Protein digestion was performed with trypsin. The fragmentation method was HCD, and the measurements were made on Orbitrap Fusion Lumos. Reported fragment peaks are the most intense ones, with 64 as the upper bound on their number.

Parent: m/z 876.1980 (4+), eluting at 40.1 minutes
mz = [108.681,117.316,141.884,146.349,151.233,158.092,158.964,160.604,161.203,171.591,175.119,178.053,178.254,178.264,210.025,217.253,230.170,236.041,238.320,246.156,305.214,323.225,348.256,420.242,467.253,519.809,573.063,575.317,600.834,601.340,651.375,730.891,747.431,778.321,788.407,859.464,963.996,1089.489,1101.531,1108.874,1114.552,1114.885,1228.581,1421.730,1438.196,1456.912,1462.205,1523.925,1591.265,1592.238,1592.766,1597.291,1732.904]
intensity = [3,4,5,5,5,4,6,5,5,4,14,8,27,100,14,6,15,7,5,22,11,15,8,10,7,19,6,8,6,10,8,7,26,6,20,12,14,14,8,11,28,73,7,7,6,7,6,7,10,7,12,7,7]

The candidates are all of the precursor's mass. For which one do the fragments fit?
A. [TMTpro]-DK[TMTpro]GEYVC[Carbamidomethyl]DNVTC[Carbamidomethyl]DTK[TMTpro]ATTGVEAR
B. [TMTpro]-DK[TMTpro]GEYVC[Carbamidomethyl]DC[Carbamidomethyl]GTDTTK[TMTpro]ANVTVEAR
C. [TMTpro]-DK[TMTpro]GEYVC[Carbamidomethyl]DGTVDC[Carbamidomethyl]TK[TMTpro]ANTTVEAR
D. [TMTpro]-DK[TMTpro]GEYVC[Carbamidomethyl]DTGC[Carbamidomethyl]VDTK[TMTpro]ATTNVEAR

Answer: B ([TMTpro]-DK[TMTpro]GEYVC[Carbamidomethyl]DC[Carbamidomethyl]GTDTTK[TMTpro]ANVTVEAR). Match counts for b and y ions: 9 for A, 12 for B, 10 for C and 9 for D.

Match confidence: 0.99
Matched peaks:
  747.43 y11(2+)
  246.16 y2
  788.41 b8(2+)
  519.81 b4(2+)
  175.12 y1
  964.00 y15(2+)
  859.46 y8
  305.21 cleaved tag
  601.34 b5(2+)
  420.24 b1
  575.32 y5
  1101.53 y17(2+)
  730.89 b7(2+)
  158.09 y1-NH3